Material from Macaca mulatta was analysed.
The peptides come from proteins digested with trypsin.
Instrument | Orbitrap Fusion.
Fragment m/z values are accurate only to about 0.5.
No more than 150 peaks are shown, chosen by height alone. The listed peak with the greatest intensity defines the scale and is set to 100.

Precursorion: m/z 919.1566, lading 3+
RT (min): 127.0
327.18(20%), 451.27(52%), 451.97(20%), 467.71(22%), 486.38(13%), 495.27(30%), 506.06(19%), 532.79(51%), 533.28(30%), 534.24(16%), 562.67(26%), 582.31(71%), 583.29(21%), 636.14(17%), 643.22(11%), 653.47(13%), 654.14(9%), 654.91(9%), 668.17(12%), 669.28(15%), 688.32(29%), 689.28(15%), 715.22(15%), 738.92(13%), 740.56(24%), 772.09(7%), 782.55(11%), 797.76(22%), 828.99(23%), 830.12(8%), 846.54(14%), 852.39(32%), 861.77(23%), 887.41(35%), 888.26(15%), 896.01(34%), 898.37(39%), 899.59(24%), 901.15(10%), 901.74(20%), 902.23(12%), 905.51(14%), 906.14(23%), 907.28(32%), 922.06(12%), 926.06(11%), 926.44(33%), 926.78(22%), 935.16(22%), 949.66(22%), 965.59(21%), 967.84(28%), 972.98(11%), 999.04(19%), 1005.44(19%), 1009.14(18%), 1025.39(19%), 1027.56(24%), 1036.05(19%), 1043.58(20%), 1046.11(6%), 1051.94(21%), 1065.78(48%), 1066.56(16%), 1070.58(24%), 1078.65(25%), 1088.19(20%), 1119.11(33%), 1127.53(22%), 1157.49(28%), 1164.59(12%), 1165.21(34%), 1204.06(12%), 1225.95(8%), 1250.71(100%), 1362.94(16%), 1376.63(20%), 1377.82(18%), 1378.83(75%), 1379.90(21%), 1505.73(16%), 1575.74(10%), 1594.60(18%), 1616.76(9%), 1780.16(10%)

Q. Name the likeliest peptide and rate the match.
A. {"[+304.2071]-ALFTDLVVDVQDTFM[+15.9949]SAMK[+304.2071]": 0.99}

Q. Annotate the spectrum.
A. 1250.71 [y8], 1378.83 [y9], 582.31 [y2], 451.27 [y1], 532.79 [b7 2+], 887.41 [y5], 896.01 [y13 2+], 852.39 [b5], 1078.65 [b17-H2O 2+], 740.56 [y4], 861.77 [b13 2+], 935.16 [b14 2+], 583.29 [y2 13C], 1379.90 [y9 13C], 965.59 [b6], 327.18 [y3 2+], 1505.73 [b11], 888.26 [y5 13C], 846.54 [y12 2+], 653.47 [y3], 926.06 [b14-H2O 2+]

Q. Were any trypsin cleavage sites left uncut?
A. No.

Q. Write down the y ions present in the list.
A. y1, y2, y3, y4, y5, y8, y9, y12 and y13.

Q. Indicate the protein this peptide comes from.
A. Serpin family A member 5 (SERPINA5, A0A5F8AF89), residues 235 to 253 (not unique: other genes encoding it, 1).